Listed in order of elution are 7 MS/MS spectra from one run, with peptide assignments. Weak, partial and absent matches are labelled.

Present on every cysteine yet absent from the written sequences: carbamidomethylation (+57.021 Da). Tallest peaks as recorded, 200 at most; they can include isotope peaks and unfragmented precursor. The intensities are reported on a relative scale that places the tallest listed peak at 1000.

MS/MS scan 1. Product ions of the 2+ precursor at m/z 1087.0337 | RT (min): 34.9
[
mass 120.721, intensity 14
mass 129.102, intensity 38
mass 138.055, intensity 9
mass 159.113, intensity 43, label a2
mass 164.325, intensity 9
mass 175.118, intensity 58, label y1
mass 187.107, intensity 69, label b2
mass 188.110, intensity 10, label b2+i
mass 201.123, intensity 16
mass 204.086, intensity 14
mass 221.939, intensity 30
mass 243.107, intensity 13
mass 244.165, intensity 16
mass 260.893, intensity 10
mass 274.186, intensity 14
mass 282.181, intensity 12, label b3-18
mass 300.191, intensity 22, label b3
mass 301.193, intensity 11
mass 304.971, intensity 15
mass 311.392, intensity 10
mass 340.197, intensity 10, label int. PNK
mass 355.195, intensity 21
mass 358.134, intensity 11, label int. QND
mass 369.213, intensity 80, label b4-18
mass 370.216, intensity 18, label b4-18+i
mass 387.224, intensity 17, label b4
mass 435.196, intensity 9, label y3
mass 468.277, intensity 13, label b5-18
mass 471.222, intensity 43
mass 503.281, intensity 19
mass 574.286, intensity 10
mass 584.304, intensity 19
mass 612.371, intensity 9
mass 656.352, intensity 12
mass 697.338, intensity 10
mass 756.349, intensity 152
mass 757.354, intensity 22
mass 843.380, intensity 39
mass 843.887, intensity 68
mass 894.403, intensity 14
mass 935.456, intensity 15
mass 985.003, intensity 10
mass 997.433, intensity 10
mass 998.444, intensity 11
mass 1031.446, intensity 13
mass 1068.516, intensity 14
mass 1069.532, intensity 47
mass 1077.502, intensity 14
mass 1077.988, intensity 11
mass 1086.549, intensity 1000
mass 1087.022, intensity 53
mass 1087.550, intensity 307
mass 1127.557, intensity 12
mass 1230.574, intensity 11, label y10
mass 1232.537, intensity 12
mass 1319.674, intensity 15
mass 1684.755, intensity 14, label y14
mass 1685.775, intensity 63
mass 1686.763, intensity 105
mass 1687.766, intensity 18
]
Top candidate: SVLSVPNKDTVHTQNDMER via the M+3 peak
Chance of being right: 40%
Next best: SVLSVPN[Deamidated]KDTVHTQNDMER via the M+2 peak (20%); SVLSVPNKDTVHTQN[Deamidated]DMER via the M+2 peak (10%); SVLSVPNKDTVHTQ[Deamidated]NDMER via the M+2 peak (5%)

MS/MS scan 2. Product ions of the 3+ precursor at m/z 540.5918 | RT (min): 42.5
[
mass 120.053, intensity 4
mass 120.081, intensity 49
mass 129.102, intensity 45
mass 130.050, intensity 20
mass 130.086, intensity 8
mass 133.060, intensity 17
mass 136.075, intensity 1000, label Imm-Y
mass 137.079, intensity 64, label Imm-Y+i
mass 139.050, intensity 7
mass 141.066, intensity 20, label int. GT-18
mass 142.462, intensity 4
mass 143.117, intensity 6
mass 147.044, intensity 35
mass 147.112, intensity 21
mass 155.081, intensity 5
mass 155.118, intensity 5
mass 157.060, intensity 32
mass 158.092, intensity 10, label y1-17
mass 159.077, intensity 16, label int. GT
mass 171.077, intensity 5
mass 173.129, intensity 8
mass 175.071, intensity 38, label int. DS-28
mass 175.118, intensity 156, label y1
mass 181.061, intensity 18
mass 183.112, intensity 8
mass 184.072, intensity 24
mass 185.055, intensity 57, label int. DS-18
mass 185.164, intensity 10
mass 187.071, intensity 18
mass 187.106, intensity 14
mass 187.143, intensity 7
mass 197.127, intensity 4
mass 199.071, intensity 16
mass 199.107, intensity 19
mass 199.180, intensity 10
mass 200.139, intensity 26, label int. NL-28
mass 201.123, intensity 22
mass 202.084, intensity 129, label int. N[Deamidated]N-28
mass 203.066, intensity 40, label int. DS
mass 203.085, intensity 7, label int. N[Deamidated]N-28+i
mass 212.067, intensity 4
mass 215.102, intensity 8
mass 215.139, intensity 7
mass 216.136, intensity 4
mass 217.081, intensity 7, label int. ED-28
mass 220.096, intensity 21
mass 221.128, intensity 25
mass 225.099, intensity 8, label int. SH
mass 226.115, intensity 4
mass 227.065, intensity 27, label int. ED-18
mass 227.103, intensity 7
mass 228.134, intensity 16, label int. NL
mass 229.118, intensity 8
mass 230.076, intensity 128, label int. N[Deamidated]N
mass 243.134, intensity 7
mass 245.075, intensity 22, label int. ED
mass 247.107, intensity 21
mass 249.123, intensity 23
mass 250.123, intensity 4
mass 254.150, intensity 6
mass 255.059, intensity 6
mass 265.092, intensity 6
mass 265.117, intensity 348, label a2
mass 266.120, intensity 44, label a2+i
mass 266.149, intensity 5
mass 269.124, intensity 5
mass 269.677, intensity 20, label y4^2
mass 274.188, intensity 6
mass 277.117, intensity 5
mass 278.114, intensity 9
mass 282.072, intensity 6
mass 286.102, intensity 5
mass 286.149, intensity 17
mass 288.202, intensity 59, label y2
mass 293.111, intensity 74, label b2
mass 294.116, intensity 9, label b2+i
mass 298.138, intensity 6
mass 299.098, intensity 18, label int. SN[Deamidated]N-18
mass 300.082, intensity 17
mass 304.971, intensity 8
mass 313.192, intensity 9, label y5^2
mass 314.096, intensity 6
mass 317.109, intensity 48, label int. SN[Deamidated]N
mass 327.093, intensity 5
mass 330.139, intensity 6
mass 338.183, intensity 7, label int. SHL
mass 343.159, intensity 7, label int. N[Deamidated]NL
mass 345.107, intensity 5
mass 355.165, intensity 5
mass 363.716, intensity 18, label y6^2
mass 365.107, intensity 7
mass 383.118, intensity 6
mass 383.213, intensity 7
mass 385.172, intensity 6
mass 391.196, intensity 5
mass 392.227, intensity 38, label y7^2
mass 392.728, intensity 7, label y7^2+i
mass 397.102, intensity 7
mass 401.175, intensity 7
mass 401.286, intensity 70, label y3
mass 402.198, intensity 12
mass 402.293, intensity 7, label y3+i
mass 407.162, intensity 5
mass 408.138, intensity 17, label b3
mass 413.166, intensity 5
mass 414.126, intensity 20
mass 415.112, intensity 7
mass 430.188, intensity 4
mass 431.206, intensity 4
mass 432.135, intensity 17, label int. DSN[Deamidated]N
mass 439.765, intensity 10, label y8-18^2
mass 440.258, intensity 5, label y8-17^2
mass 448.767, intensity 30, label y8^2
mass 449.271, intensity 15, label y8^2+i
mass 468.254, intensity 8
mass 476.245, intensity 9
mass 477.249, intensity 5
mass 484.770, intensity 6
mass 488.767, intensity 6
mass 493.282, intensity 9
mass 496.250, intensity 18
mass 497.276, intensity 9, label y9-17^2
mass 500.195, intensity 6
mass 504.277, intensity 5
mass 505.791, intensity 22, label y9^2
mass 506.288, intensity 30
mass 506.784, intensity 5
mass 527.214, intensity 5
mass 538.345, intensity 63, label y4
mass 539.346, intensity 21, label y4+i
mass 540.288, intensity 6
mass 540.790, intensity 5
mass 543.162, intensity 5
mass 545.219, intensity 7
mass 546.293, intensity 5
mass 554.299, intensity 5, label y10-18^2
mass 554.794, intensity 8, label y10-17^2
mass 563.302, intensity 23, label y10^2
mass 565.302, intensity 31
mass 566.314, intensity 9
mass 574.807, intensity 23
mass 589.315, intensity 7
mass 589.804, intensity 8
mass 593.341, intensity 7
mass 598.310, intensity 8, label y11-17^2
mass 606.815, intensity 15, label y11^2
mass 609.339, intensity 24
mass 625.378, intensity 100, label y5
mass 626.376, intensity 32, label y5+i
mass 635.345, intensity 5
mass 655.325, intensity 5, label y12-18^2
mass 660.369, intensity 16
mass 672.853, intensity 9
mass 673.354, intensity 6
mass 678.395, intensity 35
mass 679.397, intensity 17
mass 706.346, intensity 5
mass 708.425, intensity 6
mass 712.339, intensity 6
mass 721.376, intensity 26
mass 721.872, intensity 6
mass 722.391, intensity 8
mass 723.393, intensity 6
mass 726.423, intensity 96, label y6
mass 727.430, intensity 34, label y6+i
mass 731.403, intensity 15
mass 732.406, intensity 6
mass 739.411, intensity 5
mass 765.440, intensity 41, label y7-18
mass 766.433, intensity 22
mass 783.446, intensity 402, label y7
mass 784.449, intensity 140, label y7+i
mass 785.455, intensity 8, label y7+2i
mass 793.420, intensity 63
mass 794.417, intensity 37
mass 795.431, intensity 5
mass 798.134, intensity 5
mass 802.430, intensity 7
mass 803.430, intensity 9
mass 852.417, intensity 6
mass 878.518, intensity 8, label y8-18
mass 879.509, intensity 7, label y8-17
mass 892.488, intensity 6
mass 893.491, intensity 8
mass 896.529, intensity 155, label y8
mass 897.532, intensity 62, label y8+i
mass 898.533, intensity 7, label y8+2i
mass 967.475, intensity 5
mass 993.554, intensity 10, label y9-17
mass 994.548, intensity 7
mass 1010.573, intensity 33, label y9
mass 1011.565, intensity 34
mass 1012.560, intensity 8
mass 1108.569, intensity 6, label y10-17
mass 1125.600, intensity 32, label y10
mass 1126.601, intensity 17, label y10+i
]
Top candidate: YEDSN[Deamidated]NLGTSHLLR
Chance of being right: 85%
Next best: YEDSNN[Deamidated]LGTSHLLR (10%)
Mods: deamidation on N5; Formula: C68H106N20O26; Calculated monoisotopic mass: 1618.7587 Da; Precursor error: -3.2 ppm

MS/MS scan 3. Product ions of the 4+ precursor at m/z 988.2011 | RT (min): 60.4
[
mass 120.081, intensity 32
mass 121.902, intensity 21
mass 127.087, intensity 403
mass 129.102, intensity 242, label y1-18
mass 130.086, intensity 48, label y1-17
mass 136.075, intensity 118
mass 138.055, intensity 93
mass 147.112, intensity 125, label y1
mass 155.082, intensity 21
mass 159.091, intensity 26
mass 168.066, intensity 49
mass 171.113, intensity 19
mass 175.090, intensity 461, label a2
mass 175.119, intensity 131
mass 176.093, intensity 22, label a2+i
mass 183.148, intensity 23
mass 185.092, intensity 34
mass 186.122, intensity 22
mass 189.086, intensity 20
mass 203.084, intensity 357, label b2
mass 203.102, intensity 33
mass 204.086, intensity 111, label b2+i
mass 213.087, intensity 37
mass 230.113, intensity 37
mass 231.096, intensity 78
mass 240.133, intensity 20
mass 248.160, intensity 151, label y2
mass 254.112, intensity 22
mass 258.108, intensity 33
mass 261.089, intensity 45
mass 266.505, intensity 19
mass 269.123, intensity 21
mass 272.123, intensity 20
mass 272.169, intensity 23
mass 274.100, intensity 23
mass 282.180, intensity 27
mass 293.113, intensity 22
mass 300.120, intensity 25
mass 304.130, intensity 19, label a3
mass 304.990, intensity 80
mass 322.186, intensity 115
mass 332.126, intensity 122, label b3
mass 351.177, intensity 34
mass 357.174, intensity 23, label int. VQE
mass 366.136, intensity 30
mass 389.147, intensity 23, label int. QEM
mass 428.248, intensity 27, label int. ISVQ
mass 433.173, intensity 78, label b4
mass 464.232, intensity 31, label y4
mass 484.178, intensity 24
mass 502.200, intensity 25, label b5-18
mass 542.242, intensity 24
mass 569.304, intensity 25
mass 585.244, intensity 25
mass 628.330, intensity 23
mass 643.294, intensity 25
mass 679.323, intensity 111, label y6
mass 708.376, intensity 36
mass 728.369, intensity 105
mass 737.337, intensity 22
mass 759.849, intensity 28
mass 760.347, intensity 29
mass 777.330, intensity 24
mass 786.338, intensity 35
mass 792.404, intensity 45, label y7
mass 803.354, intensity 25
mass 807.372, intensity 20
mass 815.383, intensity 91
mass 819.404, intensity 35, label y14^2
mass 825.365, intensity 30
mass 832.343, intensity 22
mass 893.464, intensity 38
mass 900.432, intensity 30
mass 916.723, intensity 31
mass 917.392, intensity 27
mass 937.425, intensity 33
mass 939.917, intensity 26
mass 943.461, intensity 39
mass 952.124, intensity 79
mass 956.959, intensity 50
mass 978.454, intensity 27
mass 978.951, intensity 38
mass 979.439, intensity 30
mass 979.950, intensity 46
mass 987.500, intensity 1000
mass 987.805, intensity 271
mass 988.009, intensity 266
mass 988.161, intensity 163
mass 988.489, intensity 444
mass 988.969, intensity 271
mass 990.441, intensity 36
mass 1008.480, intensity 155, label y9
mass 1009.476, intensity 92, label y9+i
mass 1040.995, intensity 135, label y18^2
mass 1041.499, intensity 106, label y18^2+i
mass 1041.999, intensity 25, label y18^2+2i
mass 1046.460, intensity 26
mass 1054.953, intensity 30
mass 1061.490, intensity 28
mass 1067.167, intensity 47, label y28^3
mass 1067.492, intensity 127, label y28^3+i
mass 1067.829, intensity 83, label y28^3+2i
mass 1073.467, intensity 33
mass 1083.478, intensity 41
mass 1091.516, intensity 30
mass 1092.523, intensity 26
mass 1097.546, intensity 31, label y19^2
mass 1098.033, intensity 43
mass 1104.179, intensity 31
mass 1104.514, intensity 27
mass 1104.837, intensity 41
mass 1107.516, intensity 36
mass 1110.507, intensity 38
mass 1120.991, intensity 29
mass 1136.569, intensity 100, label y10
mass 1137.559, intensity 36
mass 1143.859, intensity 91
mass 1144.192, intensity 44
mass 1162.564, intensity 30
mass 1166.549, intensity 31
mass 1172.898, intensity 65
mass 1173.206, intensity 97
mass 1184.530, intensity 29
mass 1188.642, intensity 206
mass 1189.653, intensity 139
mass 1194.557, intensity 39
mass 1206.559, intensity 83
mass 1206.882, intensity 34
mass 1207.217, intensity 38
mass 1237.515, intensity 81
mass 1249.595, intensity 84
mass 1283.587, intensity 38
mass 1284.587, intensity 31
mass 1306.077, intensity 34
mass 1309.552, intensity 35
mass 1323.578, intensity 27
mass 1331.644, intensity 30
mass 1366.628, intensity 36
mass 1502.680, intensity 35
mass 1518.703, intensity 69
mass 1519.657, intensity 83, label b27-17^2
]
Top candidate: AMETSTQSSGDHQEQHISVQEMQELKDTLSQSETK via the M+2 peak
Chance of being right: 90%
Mods: none; Formula: C159H259N47O66S2; Calculated monoisotopic mass: 3946.7797 Da

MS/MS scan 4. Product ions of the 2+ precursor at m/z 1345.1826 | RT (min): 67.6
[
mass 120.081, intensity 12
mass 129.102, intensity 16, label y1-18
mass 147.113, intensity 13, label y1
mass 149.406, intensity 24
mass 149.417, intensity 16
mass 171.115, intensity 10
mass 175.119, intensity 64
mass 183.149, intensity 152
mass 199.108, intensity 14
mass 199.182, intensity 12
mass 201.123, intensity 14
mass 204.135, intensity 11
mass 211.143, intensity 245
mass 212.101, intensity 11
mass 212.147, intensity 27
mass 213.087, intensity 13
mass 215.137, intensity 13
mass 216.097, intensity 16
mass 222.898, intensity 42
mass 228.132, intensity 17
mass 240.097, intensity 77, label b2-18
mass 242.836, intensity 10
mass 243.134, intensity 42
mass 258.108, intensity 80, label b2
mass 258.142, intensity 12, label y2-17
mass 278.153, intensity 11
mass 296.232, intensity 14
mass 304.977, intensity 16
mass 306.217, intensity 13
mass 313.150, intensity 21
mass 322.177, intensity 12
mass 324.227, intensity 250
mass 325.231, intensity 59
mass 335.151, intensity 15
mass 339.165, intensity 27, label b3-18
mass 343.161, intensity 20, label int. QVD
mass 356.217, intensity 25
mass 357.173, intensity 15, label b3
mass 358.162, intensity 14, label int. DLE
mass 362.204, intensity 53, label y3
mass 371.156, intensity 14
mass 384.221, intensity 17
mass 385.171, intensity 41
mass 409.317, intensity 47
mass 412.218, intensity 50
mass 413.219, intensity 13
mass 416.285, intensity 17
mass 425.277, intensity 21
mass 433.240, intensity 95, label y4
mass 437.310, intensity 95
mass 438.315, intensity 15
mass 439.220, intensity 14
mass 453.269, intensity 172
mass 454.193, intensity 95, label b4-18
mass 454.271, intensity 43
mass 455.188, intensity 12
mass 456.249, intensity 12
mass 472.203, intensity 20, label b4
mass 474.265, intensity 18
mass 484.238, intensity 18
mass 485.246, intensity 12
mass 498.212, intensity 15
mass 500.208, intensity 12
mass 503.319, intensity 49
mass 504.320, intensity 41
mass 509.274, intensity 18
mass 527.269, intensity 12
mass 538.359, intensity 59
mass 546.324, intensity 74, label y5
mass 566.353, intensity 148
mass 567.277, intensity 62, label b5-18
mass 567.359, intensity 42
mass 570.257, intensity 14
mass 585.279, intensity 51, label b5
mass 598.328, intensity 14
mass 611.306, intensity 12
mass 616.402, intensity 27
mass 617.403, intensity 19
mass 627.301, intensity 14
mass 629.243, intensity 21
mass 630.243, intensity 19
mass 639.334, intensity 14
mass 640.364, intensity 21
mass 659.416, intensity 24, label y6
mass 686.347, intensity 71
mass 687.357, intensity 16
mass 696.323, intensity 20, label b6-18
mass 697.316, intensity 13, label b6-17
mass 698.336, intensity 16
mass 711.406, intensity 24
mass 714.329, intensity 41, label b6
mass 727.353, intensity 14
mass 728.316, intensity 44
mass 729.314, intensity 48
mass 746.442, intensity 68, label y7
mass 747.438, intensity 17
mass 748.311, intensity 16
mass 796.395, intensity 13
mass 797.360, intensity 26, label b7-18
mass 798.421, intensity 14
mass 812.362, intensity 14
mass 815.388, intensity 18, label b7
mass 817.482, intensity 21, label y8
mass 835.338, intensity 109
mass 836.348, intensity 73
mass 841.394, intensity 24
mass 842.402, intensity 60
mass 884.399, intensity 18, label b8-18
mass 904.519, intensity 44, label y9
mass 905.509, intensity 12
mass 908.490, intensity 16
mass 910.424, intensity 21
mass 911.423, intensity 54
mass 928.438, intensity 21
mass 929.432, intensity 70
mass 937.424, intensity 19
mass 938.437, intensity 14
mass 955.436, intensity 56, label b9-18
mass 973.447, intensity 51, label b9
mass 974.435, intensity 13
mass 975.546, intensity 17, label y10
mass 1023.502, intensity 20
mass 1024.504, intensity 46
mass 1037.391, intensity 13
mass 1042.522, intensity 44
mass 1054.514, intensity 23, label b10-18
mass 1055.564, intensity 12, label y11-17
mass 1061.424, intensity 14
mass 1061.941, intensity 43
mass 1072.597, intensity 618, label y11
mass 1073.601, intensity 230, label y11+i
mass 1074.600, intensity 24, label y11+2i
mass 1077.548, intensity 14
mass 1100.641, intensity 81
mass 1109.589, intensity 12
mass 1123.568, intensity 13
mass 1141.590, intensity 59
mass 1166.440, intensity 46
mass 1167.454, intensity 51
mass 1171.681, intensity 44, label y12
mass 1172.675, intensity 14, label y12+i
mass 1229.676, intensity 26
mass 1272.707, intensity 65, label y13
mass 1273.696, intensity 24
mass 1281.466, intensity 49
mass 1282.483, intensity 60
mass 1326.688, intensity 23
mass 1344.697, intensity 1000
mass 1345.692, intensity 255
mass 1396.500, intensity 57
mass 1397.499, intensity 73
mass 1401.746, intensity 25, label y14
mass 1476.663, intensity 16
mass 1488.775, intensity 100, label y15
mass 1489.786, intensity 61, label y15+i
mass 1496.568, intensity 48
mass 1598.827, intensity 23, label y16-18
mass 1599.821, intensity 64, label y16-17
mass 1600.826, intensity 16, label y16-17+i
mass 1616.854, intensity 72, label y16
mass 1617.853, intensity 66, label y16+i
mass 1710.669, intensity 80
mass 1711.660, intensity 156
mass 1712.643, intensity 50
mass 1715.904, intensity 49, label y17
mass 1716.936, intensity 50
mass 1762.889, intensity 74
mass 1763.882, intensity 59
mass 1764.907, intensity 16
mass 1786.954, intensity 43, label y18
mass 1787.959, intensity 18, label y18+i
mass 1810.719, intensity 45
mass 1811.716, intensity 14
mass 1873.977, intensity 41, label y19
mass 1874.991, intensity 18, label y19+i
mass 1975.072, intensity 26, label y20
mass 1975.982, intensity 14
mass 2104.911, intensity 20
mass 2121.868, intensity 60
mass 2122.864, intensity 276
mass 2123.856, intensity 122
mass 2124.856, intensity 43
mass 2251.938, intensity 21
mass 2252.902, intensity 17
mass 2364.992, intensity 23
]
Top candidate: EQVDLETSAVQSETVPASASLLASQK via the M+1 peak
Chance of being right: 99%
Mods: none; Formula: C113H190N30O45; Calculated monoisotopic mass: 2687.3501 Da

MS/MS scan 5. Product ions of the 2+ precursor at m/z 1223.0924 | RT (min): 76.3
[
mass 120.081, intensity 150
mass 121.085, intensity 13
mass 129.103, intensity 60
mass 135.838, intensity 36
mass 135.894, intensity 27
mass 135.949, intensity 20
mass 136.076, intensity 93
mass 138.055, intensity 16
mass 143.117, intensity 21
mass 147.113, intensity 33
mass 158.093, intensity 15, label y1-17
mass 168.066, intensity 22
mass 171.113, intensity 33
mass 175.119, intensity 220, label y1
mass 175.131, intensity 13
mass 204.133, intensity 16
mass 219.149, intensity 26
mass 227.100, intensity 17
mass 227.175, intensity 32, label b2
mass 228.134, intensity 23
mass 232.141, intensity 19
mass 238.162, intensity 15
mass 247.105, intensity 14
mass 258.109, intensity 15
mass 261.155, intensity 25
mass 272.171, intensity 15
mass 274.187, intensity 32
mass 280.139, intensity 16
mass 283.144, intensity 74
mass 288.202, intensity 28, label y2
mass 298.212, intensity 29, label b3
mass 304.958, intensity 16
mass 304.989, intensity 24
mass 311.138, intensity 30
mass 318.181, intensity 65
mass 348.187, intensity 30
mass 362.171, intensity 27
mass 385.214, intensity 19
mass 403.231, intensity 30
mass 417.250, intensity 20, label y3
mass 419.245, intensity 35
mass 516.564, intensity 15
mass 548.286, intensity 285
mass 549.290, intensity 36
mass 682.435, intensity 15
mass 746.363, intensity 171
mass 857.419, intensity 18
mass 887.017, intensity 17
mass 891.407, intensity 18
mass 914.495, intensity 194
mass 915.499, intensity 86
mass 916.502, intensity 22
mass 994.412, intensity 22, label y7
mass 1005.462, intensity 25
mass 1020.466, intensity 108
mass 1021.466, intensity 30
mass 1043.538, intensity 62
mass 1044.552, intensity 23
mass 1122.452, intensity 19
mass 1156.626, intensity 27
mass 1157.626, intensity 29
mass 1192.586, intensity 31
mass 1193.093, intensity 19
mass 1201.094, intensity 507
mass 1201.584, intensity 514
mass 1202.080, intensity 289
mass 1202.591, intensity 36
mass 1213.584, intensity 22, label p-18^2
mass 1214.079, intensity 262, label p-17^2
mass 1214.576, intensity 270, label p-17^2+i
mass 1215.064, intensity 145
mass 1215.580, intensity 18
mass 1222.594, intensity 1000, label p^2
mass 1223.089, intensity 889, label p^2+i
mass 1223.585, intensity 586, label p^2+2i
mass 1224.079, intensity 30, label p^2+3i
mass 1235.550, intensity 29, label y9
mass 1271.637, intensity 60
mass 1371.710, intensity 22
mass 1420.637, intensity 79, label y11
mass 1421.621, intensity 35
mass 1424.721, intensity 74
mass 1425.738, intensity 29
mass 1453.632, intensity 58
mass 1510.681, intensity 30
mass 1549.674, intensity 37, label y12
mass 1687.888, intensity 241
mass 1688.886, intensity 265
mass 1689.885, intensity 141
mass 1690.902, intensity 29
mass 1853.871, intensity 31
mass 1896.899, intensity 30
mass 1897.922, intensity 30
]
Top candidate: LLAVQEQLEGQLQCCQEELR via the M+1 peak
Chance of being right: 95%
Mods: only the fixed ones; Formula: C101H170N30O36S2; Calculated monoisotopic mass: 2443.1835 Da

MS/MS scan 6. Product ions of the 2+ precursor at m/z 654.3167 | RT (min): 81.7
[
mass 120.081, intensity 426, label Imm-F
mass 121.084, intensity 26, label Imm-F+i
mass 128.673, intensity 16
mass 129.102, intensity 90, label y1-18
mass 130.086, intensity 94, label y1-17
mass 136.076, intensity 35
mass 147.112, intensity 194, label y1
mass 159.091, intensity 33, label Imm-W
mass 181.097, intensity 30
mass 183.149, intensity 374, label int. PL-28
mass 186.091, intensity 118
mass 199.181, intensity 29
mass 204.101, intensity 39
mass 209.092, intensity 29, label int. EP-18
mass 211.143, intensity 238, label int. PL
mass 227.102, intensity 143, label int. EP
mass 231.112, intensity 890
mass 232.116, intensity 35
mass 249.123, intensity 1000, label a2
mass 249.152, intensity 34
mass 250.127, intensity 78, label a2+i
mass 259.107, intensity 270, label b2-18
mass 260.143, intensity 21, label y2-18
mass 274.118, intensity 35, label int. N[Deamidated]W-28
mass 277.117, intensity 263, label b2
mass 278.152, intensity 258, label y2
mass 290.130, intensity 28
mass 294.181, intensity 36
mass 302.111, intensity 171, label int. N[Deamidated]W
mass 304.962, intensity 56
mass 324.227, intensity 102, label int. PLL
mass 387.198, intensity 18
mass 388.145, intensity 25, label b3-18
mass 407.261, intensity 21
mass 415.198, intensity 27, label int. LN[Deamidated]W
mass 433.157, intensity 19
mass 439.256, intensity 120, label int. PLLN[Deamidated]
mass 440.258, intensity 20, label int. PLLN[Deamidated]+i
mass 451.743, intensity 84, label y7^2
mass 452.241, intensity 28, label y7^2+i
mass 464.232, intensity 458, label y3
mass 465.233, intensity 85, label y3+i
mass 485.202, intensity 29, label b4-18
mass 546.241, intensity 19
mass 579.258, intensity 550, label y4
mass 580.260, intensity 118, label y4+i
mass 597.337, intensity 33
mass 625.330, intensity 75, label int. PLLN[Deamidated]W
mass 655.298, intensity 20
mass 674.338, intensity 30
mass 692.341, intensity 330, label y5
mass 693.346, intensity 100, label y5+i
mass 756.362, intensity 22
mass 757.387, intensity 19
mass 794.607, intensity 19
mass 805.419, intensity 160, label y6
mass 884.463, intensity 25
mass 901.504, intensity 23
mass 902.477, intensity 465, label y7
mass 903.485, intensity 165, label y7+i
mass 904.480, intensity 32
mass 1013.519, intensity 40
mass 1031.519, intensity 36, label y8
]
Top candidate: EFEPLLN[Deamidated]WMK
Chance of being right: 99%
Mods: deamidation on N7; Formula: C62H90N12O17S; Calculated monoisotopic mass: 1306.6268 Da; Precursor error: -6.0 ppm

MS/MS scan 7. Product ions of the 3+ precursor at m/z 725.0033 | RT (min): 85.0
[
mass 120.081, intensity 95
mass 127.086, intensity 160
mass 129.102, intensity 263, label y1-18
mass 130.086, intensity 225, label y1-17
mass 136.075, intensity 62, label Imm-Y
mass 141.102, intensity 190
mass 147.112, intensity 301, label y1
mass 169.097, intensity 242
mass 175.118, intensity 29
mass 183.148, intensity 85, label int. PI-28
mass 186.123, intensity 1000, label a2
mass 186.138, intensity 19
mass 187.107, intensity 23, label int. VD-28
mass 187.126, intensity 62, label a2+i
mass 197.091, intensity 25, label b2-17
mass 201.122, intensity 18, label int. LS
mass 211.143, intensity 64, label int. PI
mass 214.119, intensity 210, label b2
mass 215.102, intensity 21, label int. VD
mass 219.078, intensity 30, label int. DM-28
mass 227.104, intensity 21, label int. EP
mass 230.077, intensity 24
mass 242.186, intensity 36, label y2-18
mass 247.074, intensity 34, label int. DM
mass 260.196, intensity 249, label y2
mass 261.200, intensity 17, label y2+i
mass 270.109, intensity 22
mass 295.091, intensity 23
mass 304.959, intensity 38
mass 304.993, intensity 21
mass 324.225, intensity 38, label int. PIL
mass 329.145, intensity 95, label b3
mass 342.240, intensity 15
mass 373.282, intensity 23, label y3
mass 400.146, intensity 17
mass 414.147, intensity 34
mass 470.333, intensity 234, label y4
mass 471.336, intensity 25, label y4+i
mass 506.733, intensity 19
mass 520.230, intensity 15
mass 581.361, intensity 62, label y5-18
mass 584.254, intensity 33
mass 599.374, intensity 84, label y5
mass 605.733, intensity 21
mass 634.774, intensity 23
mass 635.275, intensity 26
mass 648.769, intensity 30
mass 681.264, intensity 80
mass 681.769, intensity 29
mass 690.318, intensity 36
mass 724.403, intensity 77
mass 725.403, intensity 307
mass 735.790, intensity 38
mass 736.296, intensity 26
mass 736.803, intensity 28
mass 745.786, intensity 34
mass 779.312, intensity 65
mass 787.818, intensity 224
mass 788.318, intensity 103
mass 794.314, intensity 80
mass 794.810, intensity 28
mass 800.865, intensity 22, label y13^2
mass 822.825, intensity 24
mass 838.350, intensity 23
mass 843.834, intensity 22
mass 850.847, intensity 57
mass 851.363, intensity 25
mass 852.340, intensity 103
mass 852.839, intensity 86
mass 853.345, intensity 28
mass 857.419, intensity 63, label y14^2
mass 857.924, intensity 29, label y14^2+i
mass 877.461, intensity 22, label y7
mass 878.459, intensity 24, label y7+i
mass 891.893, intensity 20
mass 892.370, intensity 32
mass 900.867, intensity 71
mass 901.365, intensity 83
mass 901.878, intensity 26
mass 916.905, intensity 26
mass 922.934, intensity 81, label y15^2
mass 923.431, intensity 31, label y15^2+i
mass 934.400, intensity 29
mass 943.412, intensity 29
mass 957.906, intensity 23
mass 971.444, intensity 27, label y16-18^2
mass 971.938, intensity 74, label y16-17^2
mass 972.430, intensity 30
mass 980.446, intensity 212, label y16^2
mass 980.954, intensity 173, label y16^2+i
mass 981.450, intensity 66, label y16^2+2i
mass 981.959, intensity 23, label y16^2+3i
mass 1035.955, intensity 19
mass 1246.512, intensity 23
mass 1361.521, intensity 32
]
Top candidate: NVDMLSELVQEYDEPILK, carrying a calcium ion in place of two protons (+37.947 Da) at an undetermined site
Chance of being right: 90%

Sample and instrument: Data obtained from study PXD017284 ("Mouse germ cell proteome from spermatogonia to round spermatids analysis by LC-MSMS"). Sample source (organism): Mus musculus. The sample: material: male germ cells; time: round spermatids; fraction: fraction 1. For digestion, trypsin was used. Tandem mass spectra were obtained on Q Exactive HF by means of HCD fragmentation.